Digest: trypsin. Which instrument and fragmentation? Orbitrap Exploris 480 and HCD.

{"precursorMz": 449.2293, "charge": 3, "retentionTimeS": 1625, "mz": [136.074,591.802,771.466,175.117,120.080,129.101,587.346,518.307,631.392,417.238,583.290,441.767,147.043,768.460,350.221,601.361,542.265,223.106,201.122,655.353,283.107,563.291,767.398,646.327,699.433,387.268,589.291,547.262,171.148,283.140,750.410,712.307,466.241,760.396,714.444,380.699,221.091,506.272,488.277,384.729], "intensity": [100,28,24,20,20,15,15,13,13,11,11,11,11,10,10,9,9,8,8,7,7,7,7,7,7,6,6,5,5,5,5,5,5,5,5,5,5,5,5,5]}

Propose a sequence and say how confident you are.
YGNNEHLMLVR 99%

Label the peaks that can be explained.
136.074 → immonium Y
175.117 → y1
221.091 → b2
384.729 → y6++
387.268 → y3
506.272 → y8++
518.307 → y4
563.291 → y9++
583.290 → y10-NH3++
591.802 → y10++
631.392 → y5

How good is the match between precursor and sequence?
Compared with the calculated m/z (449.2276), the error amounts to +3.9 ppm.

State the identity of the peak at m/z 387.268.
Peak m/z 387.268 -> y3: the last 3 residues (LVR), charge 1+.

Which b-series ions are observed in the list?
b2.

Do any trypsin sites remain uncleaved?
No site was missed.